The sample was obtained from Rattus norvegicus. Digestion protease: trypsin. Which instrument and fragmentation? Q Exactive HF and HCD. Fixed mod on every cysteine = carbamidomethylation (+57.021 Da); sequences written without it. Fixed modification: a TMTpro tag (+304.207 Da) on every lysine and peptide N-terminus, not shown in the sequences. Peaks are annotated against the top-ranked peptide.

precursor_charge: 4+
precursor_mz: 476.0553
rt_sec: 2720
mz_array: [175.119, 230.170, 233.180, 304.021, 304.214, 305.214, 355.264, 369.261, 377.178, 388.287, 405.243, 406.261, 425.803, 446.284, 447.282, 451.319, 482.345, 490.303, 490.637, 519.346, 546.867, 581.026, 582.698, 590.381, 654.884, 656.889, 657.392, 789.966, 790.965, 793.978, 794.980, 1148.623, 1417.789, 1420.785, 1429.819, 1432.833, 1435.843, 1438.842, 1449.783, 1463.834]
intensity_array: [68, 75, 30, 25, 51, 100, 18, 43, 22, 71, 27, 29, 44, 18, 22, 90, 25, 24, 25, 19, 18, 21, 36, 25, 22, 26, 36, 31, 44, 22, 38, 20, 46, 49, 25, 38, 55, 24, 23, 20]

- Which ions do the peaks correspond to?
  451.319: y1 +K
304.214: y2++ +R
405.243: y4++ +SD
369.261: b1++ +K
425.803: b2++ +I
482.345: b3++ +L
546.867: b4++ +E
590.381: b5++ +S
305.214: whole tag

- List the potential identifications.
  * KILESDRK, very strong

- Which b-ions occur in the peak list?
  b1, b2, b3, b4 and b5.

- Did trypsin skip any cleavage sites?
  Yes, 2; the enzyme did not cut after K1 and R7.

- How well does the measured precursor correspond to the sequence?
  The theoretical value, m/z 476.0555, yields a relative error of -0.3 ppm.